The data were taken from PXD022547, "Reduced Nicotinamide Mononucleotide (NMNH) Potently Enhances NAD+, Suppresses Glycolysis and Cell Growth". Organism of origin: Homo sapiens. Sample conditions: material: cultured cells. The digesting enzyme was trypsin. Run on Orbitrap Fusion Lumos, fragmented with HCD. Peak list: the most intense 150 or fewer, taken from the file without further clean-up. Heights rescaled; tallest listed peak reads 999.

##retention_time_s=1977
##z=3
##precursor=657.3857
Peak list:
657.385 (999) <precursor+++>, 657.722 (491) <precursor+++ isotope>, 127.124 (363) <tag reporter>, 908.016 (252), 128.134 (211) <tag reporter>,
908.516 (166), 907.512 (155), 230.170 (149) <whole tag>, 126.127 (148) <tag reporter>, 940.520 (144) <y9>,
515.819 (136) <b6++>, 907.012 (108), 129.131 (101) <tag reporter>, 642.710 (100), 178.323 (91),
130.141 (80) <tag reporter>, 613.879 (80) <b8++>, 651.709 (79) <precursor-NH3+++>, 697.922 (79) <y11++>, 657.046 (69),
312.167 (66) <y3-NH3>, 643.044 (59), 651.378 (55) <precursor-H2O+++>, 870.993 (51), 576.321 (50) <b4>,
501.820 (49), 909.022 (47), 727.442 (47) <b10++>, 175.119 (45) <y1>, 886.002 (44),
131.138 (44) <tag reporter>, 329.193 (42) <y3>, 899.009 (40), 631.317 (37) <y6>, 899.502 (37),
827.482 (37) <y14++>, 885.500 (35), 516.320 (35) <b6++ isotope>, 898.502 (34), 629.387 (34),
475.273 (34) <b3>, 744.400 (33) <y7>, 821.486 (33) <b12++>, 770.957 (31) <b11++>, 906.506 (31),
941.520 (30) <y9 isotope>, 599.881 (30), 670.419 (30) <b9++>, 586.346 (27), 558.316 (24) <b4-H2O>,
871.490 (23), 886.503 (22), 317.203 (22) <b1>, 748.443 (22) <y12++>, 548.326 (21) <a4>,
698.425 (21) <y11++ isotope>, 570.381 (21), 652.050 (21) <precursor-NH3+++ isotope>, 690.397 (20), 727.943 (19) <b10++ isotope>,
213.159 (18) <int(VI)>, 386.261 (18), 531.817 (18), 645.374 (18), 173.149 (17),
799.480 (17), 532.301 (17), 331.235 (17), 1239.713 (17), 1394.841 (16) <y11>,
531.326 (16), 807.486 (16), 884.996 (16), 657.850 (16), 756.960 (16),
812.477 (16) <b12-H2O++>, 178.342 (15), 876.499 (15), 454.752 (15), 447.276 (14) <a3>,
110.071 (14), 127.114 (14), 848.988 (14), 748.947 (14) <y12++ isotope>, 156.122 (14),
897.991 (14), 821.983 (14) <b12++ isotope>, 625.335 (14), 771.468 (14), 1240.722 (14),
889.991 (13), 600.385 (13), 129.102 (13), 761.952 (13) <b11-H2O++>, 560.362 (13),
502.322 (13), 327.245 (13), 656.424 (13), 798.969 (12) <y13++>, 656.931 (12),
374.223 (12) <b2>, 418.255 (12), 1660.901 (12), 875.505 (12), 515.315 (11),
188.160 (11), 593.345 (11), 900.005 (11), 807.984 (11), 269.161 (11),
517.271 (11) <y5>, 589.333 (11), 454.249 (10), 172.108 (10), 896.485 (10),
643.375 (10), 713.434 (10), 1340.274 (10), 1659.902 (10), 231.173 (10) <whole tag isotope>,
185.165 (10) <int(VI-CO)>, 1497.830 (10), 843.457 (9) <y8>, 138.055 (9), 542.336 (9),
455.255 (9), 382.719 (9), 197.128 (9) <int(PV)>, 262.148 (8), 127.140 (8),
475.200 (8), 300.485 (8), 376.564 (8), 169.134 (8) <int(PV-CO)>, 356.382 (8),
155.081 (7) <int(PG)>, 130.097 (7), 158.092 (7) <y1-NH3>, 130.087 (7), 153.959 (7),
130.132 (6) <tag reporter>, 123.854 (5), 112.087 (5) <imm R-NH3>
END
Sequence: [+229.1629]-SGTTPK[+229.1629]PVINSTPGR
Posterior probability: 99%
Not ruled out: -
Chemical formula: C80[13C]8H150N22[15N]2O26
Monoisotopic mass: 1969.1362 Da
Precursor mass error: -0.5 ppm
Bond coverage: 12 of 14
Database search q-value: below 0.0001
Protein: Cell division cycle 5-like protein (CDC5L, Q99459)
Position in protein: 427-441